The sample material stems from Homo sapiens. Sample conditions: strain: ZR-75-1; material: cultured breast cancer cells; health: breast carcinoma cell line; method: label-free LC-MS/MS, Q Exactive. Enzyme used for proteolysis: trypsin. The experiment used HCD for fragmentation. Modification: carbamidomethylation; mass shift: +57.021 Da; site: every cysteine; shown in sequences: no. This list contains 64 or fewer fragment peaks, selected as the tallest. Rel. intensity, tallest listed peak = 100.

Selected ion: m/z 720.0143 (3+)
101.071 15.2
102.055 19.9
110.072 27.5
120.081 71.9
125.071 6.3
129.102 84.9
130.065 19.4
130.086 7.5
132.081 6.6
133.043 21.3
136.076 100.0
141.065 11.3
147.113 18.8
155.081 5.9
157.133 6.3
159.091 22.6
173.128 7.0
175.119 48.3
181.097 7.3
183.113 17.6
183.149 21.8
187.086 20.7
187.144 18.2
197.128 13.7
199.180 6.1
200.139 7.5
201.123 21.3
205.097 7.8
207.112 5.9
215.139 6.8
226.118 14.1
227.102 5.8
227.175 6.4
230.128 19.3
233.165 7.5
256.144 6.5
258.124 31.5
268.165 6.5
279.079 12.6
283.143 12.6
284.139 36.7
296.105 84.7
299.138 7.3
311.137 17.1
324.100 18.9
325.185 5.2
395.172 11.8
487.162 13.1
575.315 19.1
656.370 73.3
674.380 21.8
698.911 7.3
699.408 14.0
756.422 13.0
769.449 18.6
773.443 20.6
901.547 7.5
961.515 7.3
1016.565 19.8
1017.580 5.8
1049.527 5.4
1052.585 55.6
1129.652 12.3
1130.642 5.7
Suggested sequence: CYYCN[Deamidated]GPILDKVVTALDR (high, 99%)
Chemical formula: C94H148N24O30S2
Monoisotopic mass: 2157.0235 Da
Precursor mass error: -1.1 ppm
Share of listed intensity explained: 38%
Interpreted peaks: 136.076 imm. Y, 296.105 a2, 656.370 y6-H2O, 175.119 y1, 674.380 y6, 133.043 a1, 773.443 y7, 1016.565 y9, 575.315 y5, 324.100 b2, 487.162 b3, 756.422 y14^2, 1129.652 y10, 901.547 y8, 698.911 y13^2, 268.165 int(GPI)